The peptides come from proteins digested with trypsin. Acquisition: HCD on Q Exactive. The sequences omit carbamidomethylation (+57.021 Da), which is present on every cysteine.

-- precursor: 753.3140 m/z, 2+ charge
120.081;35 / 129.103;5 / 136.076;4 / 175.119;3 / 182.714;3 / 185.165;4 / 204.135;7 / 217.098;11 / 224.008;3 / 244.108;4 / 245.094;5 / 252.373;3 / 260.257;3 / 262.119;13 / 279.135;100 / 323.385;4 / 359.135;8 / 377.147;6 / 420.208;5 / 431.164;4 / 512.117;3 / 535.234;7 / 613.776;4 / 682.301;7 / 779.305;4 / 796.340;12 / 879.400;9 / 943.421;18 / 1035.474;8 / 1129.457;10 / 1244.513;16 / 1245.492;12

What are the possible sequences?
FNDDAFNFDSEGK, probability 99%

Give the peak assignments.
120.081 -> immonium F, 943.421 -> y8, 1244.513 -> y11, 262.119 -> b2, 796.340 -> y7, 359.135 -> b3-18, 204.135 -> y2, 682.301 -> y6, 535.234 -> y5, 377.147 -> b3, 245.094 -> b2-17, 420.208 -> y4, 129.103 -> y1-18, 244.108 -> b2-18

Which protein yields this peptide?
Ribosomal RNA-processing protein 12 (RRP12, Q12754), residues 1122 to 1134.

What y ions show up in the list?
y2, y4, y5, y6, y7, y8 and y11.

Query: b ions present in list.
b2 and b3.